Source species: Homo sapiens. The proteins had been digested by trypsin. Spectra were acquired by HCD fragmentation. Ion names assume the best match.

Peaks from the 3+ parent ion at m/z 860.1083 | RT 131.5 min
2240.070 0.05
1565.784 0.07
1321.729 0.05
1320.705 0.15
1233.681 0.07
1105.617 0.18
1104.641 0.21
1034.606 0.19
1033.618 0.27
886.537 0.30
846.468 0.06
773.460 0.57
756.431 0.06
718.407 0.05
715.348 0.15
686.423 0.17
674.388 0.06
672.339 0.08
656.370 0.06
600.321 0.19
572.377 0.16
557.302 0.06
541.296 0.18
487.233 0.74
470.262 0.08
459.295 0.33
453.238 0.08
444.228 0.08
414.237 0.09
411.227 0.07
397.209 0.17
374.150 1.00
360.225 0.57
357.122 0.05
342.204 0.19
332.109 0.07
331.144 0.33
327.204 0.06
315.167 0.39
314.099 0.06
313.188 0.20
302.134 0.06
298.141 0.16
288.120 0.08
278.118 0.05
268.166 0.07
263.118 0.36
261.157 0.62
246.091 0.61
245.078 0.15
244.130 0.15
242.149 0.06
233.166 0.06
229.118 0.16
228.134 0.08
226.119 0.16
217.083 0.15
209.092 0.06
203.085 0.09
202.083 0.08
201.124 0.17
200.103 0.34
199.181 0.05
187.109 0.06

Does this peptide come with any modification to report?
Yes, it bears carbamylation on the N-terminus.

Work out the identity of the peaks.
{"261.157": "y2 +NK", "360.225": "y3 +V", "459.295": "y4 +V", "572.377": "y5 +L", "686.423": "y6 +N", "773.460": "y7 +S", "886.537": "y8 +L", "1033.618": "y9 +F", "1104.641": "y10 +A", "1233.681": "y11 +E", "1320.705": "y12 +S", "246.091": "b2 +(carb)-MA", "374.150": "b3 +Q", "487.233": "b4 +L", "600.321": "b5 +L", "715.348": "b6 +D", "244.130": "y2-NH3", "756.431": "y7-NH3", "357.122": "b3-NH3", "187.109": "int(SV)", "200.103": "int(AQ)", "201.124": "int(LS)", "202.083": "int(SN)", "217.083": "int(ES)", "228.134": "int(NL)", "229.118": "int(LD)", "242.149": "int(QL)", "245.078": "int(DE)", "288.120": "int(SEA)", "302.134": "int(SVD)", "313.188": "int(AQL)", "314.099": "int(DES-H2O)", "315.167": "int(LSN)", "327.204": "int(NLV)", "332.109": "int(DES)", "342.204": "int(LLD)", "414.237": "int(SNLV)", "470.262": "int(QLLD)"}

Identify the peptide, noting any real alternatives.
* (carb)-MAQLLDLSVDESEAFLSNLVVNK, probability 99%

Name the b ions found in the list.
b2, b3, b4, b5 and b6.